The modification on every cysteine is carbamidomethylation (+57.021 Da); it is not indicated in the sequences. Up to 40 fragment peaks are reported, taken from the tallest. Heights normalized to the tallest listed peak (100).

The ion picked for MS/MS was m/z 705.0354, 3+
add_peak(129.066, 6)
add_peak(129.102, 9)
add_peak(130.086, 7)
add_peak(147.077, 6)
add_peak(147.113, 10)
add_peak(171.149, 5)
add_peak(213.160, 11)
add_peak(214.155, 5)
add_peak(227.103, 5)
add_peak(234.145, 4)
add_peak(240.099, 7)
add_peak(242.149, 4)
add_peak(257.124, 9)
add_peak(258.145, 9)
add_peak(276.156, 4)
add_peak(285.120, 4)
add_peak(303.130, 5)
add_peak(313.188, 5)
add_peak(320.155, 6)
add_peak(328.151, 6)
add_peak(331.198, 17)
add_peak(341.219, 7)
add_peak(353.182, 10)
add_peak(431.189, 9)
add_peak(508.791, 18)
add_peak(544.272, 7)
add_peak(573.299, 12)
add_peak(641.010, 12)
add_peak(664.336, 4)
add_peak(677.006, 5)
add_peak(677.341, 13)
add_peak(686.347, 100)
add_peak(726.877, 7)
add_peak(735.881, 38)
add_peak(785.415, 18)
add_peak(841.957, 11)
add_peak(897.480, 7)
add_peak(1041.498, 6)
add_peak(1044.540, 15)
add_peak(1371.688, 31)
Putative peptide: SSQQLVVPETPQRSSGTPSK (confidence 99%)
Chemical formula: C88H149N27O33; Intensity explained: 81%; Bonds covered: 10 of 19; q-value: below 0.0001; Protein match: DNA replication licensing factor MCM4 (LOC113503128, A0A7E5WIZ7); Observed mass: 2112.084 Da; Residues whose order the peaks leave open: S1-Q3, P8-E9, P11-T17
Assigned peaks: 147.113 [y1], 234.145 [y2], 331.198 [y3], 1044.540 [y10], 573.299 [y11^2+], 1371.688 [y13], 686.347 [y13^2+], 735.881 [y14^2+], 785.415 [y15^2+], 841.957 [y16^2+], 303.130 [b3], 431.189 [b4], 544.272 [b5], 129.102 [y1-H2O], 130.086 [y1-NH3], 313.188 [y3-H2O], 677.341 [y13-H2O^2+], 726.877 [y14-H2O^2+], 897.480 [y17-NH3^2+], 285.120 [b3-H2O], 147.077 [a2], 213.160 [int. LV], 214.155 [int. QL-CO], 227.103 [int. PE], 242.149 [int. QL], 257.124 [int. QQ], 328.151 [int. PET], 341.219 [int. QLV]

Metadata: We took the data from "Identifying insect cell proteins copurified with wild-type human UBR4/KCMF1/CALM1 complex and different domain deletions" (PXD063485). Biological source: Trichoplusia ni. Conditions of this sample: strain: High Five cells; material: purified recombinant human UBR4/KCMF1/CALM1 complex with copurified insect proteins; extract: HisTrap affinity and size-exclusion purification. Proteins were subjected to digestion with trypsin. Acquisition details: instrument Orbitrap Exploris 480, fragmentation HCD.